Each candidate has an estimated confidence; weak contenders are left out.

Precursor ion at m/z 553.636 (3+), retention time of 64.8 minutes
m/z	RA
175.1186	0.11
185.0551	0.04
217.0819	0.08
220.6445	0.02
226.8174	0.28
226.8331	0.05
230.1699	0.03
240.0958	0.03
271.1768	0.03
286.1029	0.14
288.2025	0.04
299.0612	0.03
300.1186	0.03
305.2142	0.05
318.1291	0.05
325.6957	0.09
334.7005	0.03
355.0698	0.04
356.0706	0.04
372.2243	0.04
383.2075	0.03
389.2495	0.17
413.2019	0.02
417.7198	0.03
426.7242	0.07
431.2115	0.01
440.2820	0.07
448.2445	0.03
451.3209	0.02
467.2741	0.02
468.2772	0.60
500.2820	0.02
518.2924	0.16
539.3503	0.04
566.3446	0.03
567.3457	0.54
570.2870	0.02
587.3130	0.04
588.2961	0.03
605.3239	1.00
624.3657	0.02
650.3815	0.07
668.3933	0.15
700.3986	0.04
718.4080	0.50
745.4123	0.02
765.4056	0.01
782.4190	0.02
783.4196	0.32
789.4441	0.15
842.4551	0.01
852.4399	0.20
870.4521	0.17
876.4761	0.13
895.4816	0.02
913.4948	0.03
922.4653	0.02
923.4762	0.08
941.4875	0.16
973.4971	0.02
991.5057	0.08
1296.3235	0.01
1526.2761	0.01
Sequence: [+304.2071]-YVTDSAISETLR
Confidence: 0.99
Modified residues: a TMTpro tag on the N-terminus; Calculated monoisotopic mass: 1657.8848 Da; Share of listed intensity explained: 81%; Backbone bonds with an ion: 11 of 11; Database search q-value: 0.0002; Source protein: Putative hydrolase (Bd0407, Q6MQQ3); Protein positions: 148-159; Measured neutral mass: 1657.886 Da
Labelled peaks: 175.1186 -> y1+, 288.2025 -> y2+, 389.2495 -> y3+, 518.2924 -> y4+, 605.3239 -> y5+, 718.4080 -> y6+, 789.4441 -> y7+, 876.4761 -> y8+, 991.5057 -> y9+, 468.2772 -> b1+, 567.3457 -> b2+, 668.3933 -> b3+, 783.4196 -> b4+, 870.4521 -> b5+, 941.4875 -> b6+, 271.1768 -> y2-NH3+, 372.2243 -> y3-NH3+, 500.2820 -> y4-H2O+, 587.3130 -> y5-H2O+, 588.2961 -> y5-NH3+, 700.3986 -> y6-H2O+, 973.4971 -> y9-H2O+, 650.3815 -> b3-H2O+, 765.4056 -> b4-H2O+, 852.4399 -> b5-H2O+, 923.4762 -> b6-H2O+, 440.2820 -> a1+, 539.3503 -> a2+, 842.4551 -> a5+, 913.4948 -> a6+, 217.0819 -> internal TD, 300.1186 -> internal SET-H2O, 318.1291 -> internal SET, 431.2115 -> internal ISET, 305.2142 -> tag ion

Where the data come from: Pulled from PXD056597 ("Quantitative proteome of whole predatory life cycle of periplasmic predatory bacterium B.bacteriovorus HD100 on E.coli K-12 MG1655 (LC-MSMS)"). The sample was prepared from Bdellovibrio bacteriovorus HD100. Conditions of this sample: strain: HD100 and K-12 MG1655; material: cell pellet; genotype: wild type; medium: Ca/HEPES buffer. The peptides come from proteins digested with trypsin. The mass spectrometer used for acquisition was Orbitrap Fusion Lumos.